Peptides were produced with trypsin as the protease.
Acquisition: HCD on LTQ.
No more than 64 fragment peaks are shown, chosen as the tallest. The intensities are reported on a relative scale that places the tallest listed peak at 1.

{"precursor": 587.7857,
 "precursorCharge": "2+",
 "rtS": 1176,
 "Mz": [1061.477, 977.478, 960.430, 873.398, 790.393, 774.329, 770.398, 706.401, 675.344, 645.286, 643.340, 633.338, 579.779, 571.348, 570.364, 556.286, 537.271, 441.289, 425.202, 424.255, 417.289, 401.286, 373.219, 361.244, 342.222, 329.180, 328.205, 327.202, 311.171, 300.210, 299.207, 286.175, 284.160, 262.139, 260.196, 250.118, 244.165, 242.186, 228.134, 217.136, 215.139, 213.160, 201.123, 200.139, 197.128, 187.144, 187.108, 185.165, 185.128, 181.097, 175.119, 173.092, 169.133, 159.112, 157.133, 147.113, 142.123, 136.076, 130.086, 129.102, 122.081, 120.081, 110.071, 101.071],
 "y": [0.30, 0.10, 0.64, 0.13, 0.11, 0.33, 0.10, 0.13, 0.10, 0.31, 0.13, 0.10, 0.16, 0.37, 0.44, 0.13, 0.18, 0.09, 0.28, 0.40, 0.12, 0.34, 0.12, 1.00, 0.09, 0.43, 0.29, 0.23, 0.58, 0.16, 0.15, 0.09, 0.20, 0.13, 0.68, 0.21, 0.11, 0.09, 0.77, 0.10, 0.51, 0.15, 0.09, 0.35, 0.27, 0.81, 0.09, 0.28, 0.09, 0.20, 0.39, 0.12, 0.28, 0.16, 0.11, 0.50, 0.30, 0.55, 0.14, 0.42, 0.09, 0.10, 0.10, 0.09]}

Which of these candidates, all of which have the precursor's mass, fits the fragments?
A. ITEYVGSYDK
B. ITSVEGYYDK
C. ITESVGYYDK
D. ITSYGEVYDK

Answer: B (ITSVEGYYDK).

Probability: 0.99
Explained peaks:
129.10: y1-H2O
130.09: y1-NH3
136.08: immonium Y
147.11: y1
187.14: a2
197.13: b2-H2O
215.14: b2
262.14: y2
284.16: b3-H2O
425.20: y3
645.29: y5
774.33: y6
873.40: y7
960.43: y8
1061.48: y9